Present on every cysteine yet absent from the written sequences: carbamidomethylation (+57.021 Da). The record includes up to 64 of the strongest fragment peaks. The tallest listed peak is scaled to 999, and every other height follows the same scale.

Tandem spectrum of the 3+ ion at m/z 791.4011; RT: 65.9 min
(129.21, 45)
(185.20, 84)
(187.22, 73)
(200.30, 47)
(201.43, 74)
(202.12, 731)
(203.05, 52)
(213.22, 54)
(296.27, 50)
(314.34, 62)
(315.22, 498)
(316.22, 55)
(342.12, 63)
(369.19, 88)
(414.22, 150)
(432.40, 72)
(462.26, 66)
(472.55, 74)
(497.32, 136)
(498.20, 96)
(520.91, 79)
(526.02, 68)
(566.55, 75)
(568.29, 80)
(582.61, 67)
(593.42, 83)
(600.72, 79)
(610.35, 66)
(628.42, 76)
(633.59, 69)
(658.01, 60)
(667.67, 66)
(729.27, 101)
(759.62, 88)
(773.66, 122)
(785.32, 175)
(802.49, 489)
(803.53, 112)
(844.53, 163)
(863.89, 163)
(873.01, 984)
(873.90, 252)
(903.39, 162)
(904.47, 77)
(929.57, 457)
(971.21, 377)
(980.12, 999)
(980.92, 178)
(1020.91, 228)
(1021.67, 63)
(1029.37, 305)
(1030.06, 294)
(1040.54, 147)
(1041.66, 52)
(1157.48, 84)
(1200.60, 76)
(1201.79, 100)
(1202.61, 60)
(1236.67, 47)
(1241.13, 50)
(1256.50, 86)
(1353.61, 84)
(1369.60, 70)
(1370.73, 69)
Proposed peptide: SNIVTIGTEGSICHTPVTTGTAR - 99%
Modified residues: only the fixed ones
Chemical formula: C98H166N30O36S
Explained intensity: 64%
Cleavages seen: 11 of 22
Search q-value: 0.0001
Source protein: Extracellular matrix organizing protein FRAS1 isoform X1 (fras1, A0A0R4IQJ3)
Protein positions: 3289-3311
Taxon: Danio rerio
Observed mass: 2371.181 Da
Annotated peaks:
(129.21, 45) unassigned
(185.20, 84) unassigned
(187.22, 73) unassigned
(200.30, 47) unassigned
(201.43, 74) unassigned
(202.12, 731) b2
(203.05, 52) unassigned
(213.22, 54) unassigned
(296.27, 50) unassigned
(314.34, 62) unassigned
(315.22, 498) b3
(316.22, 55) unassigned
(342.12, 63) unassigned
(369.19, 88) unassigned
(414.22, 150) b4
(432.40, 72) unassigned
(462.26, 66) unassigned
(472.55, 74) unassigned
(497.32, 136) b5-H2O
(498.20, 96) unassigned
(520.91, 79) y10++
(526.02, 68) unassigned
(566.55, 75) unassigned
(568.29, 80) unassigned
(582.61, 67) unassigned
(593.42, 83) unassigned
(600.72, 79) y11++
(610.35, 66) b6-H2O
(628.42, 76) b6
(633.59, 69) unassigned
(658.01, 60) unassigned
(667.67, 66) unassigned
(729.27, 101) y14++
(759.62, 88) unassigned
(773.66, 122) unassigned
(785.32, 175) unassigned
(802.49, 489) y8
(803.53, 112) y8 isotope
(844.53, 163) y16++
(863.89, 163) y17-H2O++
(873.01, 984) y17++
(873.90, 252) unassigned
(903.39, 162) y9
(904.47, 77) y9 isotope
(929.57, 457) y18++
(971.21, 377) y19-H2O++
(980.12, 999) y19++
(980.92, 178) unassigned
(1020.91, 228) unassigned
(1021.67, 63) unassigned
(1029.37, 305) y20++
(1030.06, 294) unassigned
(1040.54, 147) y10
(1041.66, 52) y10 isotope
(1157.48, 84) unassigned
(1200.60, 76) y11
(1201.79, 100) unassigned
(1202.61, 60) unassigned
(1236.67, 47) unassigned
(1241.13, 50) unassigned
(1256.50, 86) unassigned
(1353.61, 84) unassigned
(1369.60, 70) unassigned
(1370.73, 69) unassigned

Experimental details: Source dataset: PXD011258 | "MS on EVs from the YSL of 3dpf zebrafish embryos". The origin of the sample is Danio rerio. The sample: material: extracellular vesicles. The protease used was trypsin. Instrument used: LTQ Orbitrap. Fragmentation used: HCD. MS2 resolution: low (0.5 m/z tolerance).